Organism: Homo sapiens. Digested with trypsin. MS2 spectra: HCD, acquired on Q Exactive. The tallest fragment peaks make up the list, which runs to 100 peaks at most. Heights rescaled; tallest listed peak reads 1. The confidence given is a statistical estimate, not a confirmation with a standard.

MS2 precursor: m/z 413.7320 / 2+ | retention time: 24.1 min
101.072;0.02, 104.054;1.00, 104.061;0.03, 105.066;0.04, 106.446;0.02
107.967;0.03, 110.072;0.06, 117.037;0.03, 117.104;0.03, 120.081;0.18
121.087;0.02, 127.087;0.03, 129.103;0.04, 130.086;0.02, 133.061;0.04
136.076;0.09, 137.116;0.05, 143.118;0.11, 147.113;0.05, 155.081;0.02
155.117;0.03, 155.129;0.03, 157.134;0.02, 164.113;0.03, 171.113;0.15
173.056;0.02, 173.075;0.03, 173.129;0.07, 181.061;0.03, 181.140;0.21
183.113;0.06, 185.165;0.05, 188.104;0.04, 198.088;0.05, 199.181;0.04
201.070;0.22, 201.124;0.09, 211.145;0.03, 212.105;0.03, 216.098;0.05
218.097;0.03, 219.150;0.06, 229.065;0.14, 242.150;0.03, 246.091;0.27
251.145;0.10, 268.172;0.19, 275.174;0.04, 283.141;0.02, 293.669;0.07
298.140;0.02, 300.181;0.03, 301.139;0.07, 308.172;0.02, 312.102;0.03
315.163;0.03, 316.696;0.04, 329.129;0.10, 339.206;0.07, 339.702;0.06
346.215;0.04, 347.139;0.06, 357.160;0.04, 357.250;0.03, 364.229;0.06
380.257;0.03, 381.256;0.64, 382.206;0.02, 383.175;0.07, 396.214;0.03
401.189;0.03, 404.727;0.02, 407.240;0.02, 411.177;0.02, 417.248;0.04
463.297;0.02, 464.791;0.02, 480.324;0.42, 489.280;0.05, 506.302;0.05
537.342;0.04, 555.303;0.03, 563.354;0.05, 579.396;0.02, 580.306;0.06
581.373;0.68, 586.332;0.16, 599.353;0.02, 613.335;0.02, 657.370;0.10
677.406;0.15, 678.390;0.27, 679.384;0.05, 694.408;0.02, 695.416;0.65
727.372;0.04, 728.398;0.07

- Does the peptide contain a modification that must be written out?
  Yes, the following: a heavy SILAC label on R7.

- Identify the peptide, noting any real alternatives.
  MNTVLSR(+6)
Confidence: 99%

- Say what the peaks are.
  104.054 is M immonium; 581.373 is y5+; 695.416 is y6+; 381.256 is y3+; 480.324 is y4+; 678.390 is y6-NH3+; 246.091 is b2+; 181.140 is y1+; 268.172 is y2+; 677.406 is y6-H2O+; 229.065 is b2-NH3+; 251.145 is y2-NH3+; 329.129 is b3-H2O+; 201.124 is internal TV; 339.206 is y6-H2O++; 173.129 is internal TV-CO; 347.139 is b3+; 183.113 is internal TV-H2O; 339.702 is y6-NH3++; 364.229 is y3-NH3+; 198.088 is internal NT-H2O; 216.098 is internal NT; 188.104 is internal NT-CO; 218.097 is a2+; 164.113 is y1-NH3+; 404.727 is parent-H2O++; 463.297 is y4-NH3+

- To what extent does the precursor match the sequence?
  The calculated m/z equals 413.7310; accordingly, the error equals +2.5 ppm.

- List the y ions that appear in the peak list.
  y1, y2, y3, y4, y5 and y6.

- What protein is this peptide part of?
  Signal peptidase complex subunit 3 (SPCS3, P61009), residues 1 to 7.

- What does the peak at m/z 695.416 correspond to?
  You are looking at y6+ at m/z 695.416, which corresponds to the last 6 residues (NTVLSR), charge 1+.